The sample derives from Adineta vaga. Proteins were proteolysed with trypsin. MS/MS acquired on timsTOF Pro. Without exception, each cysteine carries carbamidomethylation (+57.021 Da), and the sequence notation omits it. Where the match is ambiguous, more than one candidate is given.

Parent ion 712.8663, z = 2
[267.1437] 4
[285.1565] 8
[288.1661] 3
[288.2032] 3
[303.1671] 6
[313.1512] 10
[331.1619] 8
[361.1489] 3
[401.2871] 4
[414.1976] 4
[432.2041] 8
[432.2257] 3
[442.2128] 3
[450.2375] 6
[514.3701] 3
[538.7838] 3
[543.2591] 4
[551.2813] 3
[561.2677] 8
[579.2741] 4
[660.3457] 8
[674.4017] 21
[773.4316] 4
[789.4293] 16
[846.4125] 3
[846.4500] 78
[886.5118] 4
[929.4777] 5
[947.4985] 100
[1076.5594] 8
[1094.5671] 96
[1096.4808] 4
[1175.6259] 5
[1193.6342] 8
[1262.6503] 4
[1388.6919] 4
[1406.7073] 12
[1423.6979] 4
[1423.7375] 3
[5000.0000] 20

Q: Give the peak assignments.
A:
288.2032  y(2)
401.2871  y(3)
514.3701  y(4)
674.4017  y(5)
789.4293  y(6)
846.4500  y(7)
947.4985  y(8)
1094.5671  y(9)
1193.6342  y(10)
331.1619  b(4)
579.2741  b(6)
1076.5594  y(9)-18
538.7838  y(9)-18(2+)
1175.6259  y(10)-18
1262.6503  y(11)-18
313.1512  b(4)-18
561.2677  b(6)-18
303.1671  a(4)
551.2813  a(6)

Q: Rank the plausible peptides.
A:
1. GSSVFTGDCLLIR, 0.99